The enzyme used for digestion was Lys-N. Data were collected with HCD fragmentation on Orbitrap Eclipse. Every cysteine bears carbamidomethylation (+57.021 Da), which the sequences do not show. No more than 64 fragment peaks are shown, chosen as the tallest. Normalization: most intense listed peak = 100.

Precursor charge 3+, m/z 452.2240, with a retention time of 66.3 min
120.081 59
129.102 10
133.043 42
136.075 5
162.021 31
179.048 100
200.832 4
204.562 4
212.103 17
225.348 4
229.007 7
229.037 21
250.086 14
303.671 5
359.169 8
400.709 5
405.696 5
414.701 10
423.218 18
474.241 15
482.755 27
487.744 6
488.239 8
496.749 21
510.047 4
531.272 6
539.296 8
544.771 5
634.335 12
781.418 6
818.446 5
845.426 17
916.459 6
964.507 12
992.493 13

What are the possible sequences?
KRDSFPNFLAC (prob. 99%)

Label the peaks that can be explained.
179.048: y1, 120.081: F immonium, 133.043: C(cam) immonium, 496.749: b8^2, 423.218: b7^2, 845.426: b7, 212.103: internal PN, 250.086: y2, 992.493: b8, 634.335: b5, 414.701: b7-17^2, 488.239: b8-17^2, 359.169: internal RDS, 487.744: b8-18^2

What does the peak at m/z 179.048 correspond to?
Peak m/z 179.048 -> y1: the last residue (C), charge 1+.

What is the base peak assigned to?
The signal at m/z 179.048 corresponds to y1, namely the last residue (C), charge 1+.